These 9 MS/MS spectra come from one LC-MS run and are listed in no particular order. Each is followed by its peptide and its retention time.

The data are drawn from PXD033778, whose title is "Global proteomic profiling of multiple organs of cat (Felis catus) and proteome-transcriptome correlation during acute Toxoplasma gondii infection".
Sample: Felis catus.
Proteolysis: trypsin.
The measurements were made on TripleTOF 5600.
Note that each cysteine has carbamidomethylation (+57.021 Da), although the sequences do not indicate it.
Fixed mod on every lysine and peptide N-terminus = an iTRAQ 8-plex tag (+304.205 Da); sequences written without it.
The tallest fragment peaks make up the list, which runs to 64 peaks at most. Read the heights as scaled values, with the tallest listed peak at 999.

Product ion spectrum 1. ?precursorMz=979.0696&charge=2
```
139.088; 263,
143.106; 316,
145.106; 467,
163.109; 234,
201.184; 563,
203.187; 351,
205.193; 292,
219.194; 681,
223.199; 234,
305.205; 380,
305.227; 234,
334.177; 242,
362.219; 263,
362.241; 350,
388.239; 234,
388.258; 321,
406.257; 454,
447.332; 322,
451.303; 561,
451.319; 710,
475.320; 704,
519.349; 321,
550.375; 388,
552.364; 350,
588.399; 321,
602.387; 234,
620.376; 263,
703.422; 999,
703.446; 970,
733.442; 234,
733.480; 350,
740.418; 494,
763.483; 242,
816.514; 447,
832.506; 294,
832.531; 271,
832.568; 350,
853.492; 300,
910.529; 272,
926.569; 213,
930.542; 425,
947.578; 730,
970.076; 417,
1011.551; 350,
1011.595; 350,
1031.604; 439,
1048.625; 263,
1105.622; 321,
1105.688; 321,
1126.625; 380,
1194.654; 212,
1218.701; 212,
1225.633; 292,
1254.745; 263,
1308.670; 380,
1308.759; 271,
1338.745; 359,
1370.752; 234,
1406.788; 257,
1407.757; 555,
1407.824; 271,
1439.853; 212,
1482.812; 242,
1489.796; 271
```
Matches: {"GILDLNTYNVVK": "99%"}
Explained peaks: 703.42 = b4 | 451.32 = y1 | 475.32 = b2 | 1407.76 = b10 | 816.51 = b5 | 1031.60 = b7 | 930.54 = b6 | 970.08 = precursor-H2O++ | 362.24 = b1 | 588.40 = b3 | 1489.80 = b11-NH3 | 1254.75 = y8 | 763.48 = y4 | 926.57 = y5 | 1194.65 = b8
RT: 39.7 min

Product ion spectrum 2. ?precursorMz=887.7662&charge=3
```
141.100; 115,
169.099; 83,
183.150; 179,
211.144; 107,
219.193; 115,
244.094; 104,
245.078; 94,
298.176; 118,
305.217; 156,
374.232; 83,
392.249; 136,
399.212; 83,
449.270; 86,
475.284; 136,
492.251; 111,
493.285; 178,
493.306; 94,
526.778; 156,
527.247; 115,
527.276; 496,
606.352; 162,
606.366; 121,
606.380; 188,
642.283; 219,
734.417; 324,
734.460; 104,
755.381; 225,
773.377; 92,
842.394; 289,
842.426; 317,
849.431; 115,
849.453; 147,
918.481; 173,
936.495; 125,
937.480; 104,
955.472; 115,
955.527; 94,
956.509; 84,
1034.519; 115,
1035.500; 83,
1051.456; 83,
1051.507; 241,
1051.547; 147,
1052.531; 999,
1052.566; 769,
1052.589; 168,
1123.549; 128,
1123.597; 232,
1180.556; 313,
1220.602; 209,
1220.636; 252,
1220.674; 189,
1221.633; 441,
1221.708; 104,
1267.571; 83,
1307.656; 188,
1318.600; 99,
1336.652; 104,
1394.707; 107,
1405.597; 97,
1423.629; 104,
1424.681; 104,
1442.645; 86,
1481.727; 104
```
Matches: {"STLQDSDESSSPAPLSLDQHSR": "99%"}
Explained peaks: 1052.53 = y9 | 527.28 = y4 | 842.43 = y7 | 1180.56 = b8 | 1220.64 = y11 | 1051.51 = b7 | 1123.60 = y10 | 755.38 = y6 | 642.28 = y5 | 606.38 = b3 | 1307.66 = y12 | 183.15 = internal PL-CO | 493.29 = b2 | 918.48 = b6-H2O | 526.78 = y9++ | 849.45 = b5 | 392.25 = b1 | 475.28 = b2-H2O | 936.50 = b6 | 298.18 = internal PLS | 1034.52 = y9-H2O | 141.10 = internal PA-CO | 211.14 = internal PL | 1394.71 = y13 | 1423.63 = b11-H2O | 244.09 = internal QD | 937.48 = y8-H2O | 1481.73 = y14 | 245.08 = internal DE | 169.10 = internal PA | 399.21 = y3 | 1267.57 = b9
RT: 26.8 min

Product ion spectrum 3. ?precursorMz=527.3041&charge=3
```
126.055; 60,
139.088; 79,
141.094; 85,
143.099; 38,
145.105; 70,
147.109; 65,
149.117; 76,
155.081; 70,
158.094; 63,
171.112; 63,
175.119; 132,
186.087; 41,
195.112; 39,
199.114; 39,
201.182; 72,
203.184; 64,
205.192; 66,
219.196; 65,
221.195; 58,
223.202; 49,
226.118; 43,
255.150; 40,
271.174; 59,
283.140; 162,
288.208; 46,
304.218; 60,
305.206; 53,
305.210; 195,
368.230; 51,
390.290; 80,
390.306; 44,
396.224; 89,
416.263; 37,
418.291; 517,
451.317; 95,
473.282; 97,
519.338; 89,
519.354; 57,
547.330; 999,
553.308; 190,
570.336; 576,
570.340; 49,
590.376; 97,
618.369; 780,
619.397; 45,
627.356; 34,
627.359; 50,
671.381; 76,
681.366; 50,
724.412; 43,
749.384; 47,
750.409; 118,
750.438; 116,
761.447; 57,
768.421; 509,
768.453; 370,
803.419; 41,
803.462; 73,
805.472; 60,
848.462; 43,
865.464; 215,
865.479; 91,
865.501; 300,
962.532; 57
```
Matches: {"LEAPPPTPGQLR": "99%"}
Explained peaks: 547.33 = b2 | 618.37 = b3 | 570.34 = y5 | 418.29 = b1 | 768.42 = y7 | 305.21 = cleaved tag | 553.31 = y5-NH3 | 283.14 = internal PGQ | 175.12 = y1 | 750.44 = y7-H2O | 473.28 = y4 | 590.38 = a3 | 865.48 = y8 | 519.34 = a2 | 396.22 = internal PGQL | 671.38 = y6 | 155.08 = internal PG | 158.09 = y1-NH3 | 271.17 = y2-NH3 | 962.53 = y9 | 288.21 = y2 | 390.31 = a1 | 848.46 = y8-NH3 | 186.09 = internal GQ | 195.11 = internal PP | 416.26 = y3
RT: 27.9 min

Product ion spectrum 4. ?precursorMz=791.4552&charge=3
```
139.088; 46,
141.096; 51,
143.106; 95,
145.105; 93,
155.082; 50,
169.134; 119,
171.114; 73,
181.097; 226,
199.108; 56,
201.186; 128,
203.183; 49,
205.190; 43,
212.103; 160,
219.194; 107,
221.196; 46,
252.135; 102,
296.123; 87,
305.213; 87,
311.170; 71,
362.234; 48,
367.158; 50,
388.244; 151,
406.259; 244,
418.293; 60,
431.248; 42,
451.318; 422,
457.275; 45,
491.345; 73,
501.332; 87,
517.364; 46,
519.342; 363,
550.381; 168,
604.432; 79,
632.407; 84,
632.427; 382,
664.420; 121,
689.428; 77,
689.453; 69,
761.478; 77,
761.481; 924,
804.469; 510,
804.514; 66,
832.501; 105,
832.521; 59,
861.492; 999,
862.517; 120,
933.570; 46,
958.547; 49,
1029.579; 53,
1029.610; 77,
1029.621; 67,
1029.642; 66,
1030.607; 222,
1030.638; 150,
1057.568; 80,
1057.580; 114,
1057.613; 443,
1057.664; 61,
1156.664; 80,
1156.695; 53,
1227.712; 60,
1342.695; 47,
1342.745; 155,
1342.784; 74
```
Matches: {"TLLGDGPVVADPTAPNVK": "99%"}
Explained peaks: 861.49 = b6 | 761.48 = y4 | 804.47 = b5 | 1057.61 = b8 | 451.32 = y1 | 632.43 = b3 | 519.34 = b2 | 406.26 = b1 | 181.10 = internal PT-H2O | 1030.61 = y7 | 550.38 = y2 | 212.10 = internal PN | 1342.75 = b11 | 664.42 = y3 | 305.21 = cleaved tag | 501.33 = b2-H2O | 604.43 = a3 | 171.11 = internal LG | 491.35 = a2 | 311.17 = internal PNV | 689.45 = b4 | 1029.62 = a8 | 1227.71 = b10 | 832.52 = y5 | 199.11 = internal PT | 1156.70 = b9 | 155.08 = internal GP | 958.55 = b7 | 933.57 = y6
RT: 33.1 min

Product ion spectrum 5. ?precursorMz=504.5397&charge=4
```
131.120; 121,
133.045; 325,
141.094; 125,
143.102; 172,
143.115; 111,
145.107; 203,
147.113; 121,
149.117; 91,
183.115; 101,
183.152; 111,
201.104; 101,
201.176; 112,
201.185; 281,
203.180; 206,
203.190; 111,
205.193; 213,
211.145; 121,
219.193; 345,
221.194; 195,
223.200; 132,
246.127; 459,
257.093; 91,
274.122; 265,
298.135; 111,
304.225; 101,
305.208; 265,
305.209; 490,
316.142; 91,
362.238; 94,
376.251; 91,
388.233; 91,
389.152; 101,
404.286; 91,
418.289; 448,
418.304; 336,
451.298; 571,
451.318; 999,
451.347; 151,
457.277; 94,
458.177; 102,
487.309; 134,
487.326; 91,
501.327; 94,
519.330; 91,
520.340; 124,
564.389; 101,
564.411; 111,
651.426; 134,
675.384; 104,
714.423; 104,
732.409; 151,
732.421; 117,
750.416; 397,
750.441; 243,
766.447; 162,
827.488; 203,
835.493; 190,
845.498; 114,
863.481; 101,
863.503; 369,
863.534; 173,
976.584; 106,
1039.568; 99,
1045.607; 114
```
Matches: {"LSSTGLICIDSLK": "90%"}
Explained peaks: 451.32 = y1 | 305.21 = cleaved tag | 863.50 = b6 | 418.30 = b1 | 750.44 = b5 | 766.45 = y4 | 651.43 = y3 | 732.42 = b5-H2O | 845.50 = b6-H2O | 564.41 = y2 | 976.58 = b7 | 675.38 = b4-H2O | 1039.57 = y6 | 487.33 = b2-H2O
RT: 41.9 min

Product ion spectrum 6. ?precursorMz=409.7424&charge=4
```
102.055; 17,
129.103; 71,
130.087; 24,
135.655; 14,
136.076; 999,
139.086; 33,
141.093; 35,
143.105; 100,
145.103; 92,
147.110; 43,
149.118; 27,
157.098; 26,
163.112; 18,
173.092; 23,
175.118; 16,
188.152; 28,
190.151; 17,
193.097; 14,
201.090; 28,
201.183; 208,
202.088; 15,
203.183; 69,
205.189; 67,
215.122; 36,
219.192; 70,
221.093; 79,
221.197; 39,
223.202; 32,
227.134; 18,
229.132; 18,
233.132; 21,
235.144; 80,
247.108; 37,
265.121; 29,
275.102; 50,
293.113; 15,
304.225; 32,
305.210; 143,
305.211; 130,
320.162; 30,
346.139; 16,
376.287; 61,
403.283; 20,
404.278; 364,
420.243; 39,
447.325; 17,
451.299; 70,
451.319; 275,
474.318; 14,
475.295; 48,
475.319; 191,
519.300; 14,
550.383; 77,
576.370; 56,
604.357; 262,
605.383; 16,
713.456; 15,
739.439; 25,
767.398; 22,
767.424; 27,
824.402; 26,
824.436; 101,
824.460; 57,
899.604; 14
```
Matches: {"VAEYGVYVK": "99%"}
Explained peaks: 136.08 = Imm-Y | 404.28 = b1 | 451.32 = y1 | 604.36 = b3 | 475.32 = b2 | 305.21 = cleaved tag | 824.44 = b5 | 221.09 = internal YG | 550.38 = y2 | 129.10 = internal GV-CO | 376.29 = a1 | 576.37 = a3 | 275.10 = internal EY-H2O | 320.16 = internal YGV | 767.42 = b4 | 157.10 = internal GV | 102.06 = Imm-E | 447.33 = a2 | 293.11 = internal EY | 713.46 = y3 | 193.10 = internal YG-CO
RT: 31.5 min

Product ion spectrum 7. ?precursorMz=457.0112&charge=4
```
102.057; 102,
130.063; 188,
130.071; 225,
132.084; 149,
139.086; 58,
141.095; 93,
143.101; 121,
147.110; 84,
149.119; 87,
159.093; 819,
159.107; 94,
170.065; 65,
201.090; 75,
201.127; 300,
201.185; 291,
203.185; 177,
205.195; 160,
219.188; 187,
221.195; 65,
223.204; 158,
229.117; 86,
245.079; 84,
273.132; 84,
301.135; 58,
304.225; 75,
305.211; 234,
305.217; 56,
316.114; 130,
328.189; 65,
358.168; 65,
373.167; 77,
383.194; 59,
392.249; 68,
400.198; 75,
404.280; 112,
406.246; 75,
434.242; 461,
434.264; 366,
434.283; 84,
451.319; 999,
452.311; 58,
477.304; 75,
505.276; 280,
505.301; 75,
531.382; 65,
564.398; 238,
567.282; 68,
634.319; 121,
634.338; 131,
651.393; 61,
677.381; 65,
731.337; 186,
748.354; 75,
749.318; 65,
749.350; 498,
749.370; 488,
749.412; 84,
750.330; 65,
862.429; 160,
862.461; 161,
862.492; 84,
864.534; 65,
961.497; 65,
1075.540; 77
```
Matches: {"EAEDIVNWLK": "99%"}
Explained peaks: 451.32 = y1 | 159.09 = Imm-W | 749.37 = b4 | 564.40 = y2 | 731.34 = b4-H2O | 862.46 = b5 | 634.34 = b3 | 316.11 = internal AED | 102.06 = Imm-E | 1075.54 = b7 | 477.30 = a2 | 400.20 = internal VNW | 505.30 = b2 | 328.19 = internal DIV | 864.53 = y4 | 961.50 = b6
RT: 44.8 min

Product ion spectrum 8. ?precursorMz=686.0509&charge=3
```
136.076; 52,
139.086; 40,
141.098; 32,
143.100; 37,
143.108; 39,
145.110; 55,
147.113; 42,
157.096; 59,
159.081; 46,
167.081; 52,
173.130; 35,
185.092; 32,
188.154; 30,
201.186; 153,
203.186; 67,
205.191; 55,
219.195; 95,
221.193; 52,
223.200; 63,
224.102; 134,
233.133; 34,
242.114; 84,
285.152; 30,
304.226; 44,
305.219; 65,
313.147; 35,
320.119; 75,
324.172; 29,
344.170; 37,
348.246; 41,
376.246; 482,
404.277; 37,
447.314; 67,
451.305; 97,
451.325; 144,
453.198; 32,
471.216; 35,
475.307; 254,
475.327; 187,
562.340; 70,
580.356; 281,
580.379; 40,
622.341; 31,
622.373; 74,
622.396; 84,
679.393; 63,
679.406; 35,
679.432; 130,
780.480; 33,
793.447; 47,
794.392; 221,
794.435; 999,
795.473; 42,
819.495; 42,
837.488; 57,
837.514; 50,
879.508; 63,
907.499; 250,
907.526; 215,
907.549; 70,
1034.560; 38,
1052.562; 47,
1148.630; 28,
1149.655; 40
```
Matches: {"AVFGDLPSGAGTVEK": "99%"}
Explained peaks: 794.44 = b5 | 376.25 = b1 | 580.36 = y2 | 907.53 = b6 | 475.33 = b2 | 451.33 = y1 | 224.10 = internal PSG-H2O | 679.43 = y3 | 242.11 = internal PSG | 622.40 = b3 | 562.34 = y2-H2O | 157.10 = internal PS-CO | 837.49 = y5 | 167.08 = internal PS-H2O | 819.50 = y5-H2O | 1149.66 = y9 | 1034.56 = y8-H2O | 679.41 = b4 | 780.48 = y4 | 185.09 = internal PS | 1148.63 = b9
RT: 33.5 min

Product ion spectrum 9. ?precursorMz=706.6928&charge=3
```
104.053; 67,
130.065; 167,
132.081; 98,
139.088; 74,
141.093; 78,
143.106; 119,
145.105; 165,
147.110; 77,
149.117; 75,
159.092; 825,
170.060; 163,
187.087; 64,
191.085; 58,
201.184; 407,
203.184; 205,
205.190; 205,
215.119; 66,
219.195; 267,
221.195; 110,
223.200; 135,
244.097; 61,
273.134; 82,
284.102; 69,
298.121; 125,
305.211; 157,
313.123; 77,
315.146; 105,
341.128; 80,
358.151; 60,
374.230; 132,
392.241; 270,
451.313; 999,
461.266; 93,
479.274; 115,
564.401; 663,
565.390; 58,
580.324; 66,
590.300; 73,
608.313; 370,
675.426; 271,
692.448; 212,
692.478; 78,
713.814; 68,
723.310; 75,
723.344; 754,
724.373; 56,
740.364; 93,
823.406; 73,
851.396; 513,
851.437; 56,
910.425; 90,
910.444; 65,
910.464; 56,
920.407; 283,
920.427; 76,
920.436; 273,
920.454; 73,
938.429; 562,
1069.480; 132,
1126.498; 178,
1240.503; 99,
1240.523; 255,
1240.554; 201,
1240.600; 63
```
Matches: {"SSEDQSMGNWQIK": "99%"}
Explained peaks: 451.31 = y1 | 159.09 = Imm-W | 723.34 = b4 | 564.40 = y2 | 938.43 = b6 | 851.40 = b5 | 608.31 = b3 | 675.43 = y3-NH3 | 392.24 = b1 | 692.45 = y3 | 1240.55 = b9 | 1126.50 = b8 | 305.21 = cleaved tag | 1069.48 = b7 | 479.27 = b2 | 315.15 = internal WQ | 461.27 = b2-H2O | 920.43 = b6-H2O | 823.41 = a5 | 590.30 = b3-H2O | 104.05 = Imm-M | 580.32 = a3 | 358.15 = internal GNW
RT: 30.5 min